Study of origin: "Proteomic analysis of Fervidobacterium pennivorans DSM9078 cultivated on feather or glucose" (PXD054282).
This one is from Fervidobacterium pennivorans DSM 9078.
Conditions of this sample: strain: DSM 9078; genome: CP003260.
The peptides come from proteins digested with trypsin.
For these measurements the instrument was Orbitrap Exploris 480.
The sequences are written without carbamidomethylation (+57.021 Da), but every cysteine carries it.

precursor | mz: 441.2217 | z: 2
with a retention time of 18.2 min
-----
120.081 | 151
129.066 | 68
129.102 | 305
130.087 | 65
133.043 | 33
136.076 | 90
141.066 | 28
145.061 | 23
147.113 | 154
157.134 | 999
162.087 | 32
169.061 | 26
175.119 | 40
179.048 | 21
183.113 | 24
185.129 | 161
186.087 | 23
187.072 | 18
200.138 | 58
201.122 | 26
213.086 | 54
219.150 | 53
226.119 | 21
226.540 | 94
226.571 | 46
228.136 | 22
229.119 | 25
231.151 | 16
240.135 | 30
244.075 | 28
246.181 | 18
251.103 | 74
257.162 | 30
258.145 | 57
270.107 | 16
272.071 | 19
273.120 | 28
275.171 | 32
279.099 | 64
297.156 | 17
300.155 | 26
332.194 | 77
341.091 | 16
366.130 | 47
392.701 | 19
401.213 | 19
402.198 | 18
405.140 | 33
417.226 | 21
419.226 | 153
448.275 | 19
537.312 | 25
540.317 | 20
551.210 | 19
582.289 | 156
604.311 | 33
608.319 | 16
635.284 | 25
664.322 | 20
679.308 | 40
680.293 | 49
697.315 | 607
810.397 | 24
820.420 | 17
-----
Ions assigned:
- 147.11: y1
- 275.17: y2
- 332.19: y3
- 419.23: y4
- 582.29: y5
- 697.32: y6
- 810.40: y7
- 185.13: b2
- 300.16: b3
- 129.10: y1-H2O
- 130.09: y1-NH3
- 257.16: y2-H2O
- 258.15: y2-NH3
- 401.21: y4-H2O
- 402.20: y4-NH3
- 679.31: y6-H2O
- 680.29: y6-NH3
- 157.13: a2
- 145.06: int(SG)
- 186.09: int(GQ)
- 201.12: int(ID-CO)
- 229.12: int(ID)
- 251.10: int(YS)
- 273.12: int(SGQ)
- 279.10: int(DY)
- 366.13: int(DYS)
- 136.08: immonium Y
Candidates: {"AIDYSGQK": "99%"}
PTMs: none
Formula: C38H60N10O14
Precursor error: -0.2 ppm
Backbone bonds with an ion: 7 of 7
Protein match: 2-oxoacid:ferredoxin oxidoreductase, gamma subunit (Ferpe_0302, H9UAA0)
Position in protein: 26-33
Residues whose order the peaks leave open: none